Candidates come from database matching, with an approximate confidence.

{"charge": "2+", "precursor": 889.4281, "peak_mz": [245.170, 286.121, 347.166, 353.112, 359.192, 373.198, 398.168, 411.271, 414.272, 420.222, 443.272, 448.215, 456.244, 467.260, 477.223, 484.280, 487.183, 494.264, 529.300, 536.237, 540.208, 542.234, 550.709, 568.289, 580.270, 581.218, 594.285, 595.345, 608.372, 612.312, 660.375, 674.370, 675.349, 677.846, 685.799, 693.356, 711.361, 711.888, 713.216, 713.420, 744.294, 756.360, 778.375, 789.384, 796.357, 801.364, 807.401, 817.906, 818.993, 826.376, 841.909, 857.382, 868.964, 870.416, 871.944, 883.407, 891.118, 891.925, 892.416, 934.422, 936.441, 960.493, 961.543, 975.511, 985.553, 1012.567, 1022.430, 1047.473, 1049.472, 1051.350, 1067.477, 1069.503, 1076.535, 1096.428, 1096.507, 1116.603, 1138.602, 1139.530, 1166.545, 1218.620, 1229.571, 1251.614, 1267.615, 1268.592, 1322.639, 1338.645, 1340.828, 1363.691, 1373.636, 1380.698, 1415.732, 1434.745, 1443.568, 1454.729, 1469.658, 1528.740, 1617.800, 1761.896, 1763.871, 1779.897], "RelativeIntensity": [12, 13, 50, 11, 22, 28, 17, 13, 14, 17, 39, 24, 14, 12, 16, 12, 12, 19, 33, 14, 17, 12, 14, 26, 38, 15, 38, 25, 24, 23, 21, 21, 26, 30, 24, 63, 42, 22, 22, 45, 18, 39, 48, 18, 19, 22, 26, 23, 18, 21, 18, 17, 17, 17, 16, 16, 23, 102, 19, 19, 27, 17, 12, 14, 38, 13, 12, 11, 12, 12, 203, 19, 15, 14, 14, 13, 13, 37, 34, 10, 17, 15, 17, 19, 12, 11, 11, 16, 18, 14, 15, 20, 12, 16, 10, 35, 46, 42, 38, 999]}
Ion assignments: y7+ = 1067.477, y8+ +V = 1166.545, y9+ +T = 1267.615, y10+ +L = 1380.698, b3+ +SYF = 398.168, b5+ +LT = 612.312, b6+ +V = 711.361, b10+ = 1229.571, y7-H2O+ = 1049.472, b5-H2O+ = 594.285, b6-H2O+ = 693.356
Ranking:
1) SYFLTVPYEEC[+57.0215]K[+86.0368]R - 40%
Observed mass: 1776.842 Da

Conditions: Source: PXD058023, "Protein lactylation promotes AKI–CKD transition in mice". Organism(s): Mus musculus. Sample conditions: material: kidney. The peptides come from proteins digested with trypsin. Instrument: timsTOF Pro. Where isotope peaks gave a fragment's charge, it was converted to its singly charged m/z.